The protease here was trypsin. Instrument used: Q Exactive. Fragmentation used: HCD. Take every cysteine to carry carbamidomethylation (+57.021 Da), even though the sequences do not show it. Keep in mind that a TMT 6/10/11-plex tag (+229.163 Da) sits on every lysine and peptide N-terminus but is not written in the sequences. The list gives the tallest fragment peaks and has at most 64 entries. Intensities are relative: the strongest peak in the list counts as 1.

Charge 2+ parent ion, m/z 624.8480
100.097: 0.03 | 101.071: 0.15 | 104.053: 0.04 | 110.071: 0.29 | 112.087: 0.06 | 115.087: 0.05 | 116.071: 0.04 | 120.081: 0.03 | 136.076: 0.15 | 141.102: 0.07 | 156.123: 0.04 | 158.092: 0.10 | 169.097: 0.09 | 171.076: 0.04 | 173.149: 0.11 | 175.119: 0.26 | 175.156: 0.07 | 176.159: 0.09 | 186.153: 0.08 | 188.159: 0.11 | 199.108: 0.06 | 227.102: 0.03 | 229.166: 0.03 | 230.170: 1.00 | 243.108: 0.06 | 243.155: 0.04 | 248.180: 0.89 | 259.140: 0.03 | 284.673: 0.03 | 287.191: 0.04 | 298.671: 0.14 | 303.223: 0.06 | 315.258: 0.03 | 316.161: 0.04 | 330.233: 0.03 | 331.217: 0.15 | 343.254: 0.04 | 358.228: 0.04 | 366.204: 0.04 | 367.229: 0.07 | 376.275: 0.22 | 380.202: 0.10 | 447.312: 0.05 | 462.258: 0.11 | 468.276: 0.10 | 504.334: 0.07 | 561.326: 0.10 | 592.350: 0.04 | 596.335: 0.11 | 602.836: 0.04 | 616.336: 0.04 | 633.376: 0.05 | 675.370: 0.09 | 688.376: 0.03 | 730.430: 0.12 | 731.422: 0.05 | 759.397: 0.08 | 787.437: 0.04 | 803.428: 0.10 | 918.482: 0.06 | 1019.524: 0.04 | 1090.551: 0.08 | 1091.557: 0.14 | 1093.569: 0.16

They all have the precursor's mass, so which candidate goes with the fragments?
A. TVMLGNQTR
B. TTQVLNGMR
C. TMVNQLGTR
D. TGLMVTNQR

TMVNQLGTR (C).

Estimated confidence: 99%
Ions assigned:
ion	m/z
y(1)	175.12
y(6)	688.38
y(7)	787.44
y(8)	918.48
b(1)	331.22
b(2)	462.26
b(3)	561.33
b(4)	675.37
b(5)	803.43
y(1)-NH3	158.09
y(2)-NH3	259.14
y(3)-NH3	316.16
a(1)	303.22
parent-NH3++	616.34
Imm-Q	101.07
Imm-M	104.05
Imm-R-NH3	112.09
whole tag	230.17